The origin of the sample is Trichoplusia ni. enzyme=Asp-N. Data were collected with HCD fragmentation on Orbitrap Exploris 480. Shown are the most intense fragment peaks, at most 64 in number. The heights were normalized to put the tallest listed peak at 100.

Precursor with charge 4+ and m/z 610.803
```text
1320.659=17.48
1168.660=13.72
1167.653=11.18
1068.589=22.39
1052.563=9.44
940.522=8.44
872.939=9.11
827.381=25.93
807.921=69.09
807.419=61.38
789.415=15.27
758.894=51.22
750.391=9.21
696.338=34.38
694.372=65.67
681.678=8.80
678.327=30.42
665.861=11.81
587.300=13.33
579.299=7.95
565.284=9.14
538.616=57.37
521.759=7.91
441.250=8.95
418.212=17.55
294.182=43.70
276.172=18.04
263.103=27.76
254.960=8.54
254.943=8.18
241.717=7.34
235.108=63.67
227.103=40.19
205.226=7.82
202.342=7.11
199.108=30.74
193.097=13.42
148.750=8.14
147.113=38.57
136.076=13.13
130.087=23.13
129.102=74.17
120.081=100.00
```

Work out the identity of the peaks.
147.113 = y1; 294.182 = y2; 441.250 = y3; 940.522 = y7; 1068.589 = y8; 1167.653 = y9; 665.861 = y10²⁺; 694.372 = y11²⁺; 758.894 = y12²⁺; 807.419 = y13²⁺; 538.616 = y13³⁺; 872.939 = y14²⁺; 263.103 = b2; 696.338 = b6; 827.381 = b7; 129.102 = y1-H2O; 130.087 = y1-NH3; 276.172 = y2-H2O; 678.327 = b6-H2O; 235.108 = a2; 199.108 = internal PE-CO; 227.103 = internal PE; 418.212 = internal KSAM; 120.081 = imm. F; 136.076 = imm. Y; 807.921 = y13²⁺ 13C; 1168.660 = y9 13C

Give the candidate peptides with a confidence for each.
DFFKSAMPEGYVQERTIFFK, probability 0.99

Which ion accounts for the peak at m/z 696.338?
The ion observed at m/z 696.338 is b6. It represents the first 6 residues (DFFKSA), charge 1+.

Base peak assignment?
You are looking at imm. F at m/z 120.081, which corresponds to the immonium ion of phenylalanine.

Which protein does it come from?
Green fluorescent protein (GFP, P42212, Aequorea victoria), residues 82 to 101.

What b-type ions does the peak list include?
b2, b6 and b7.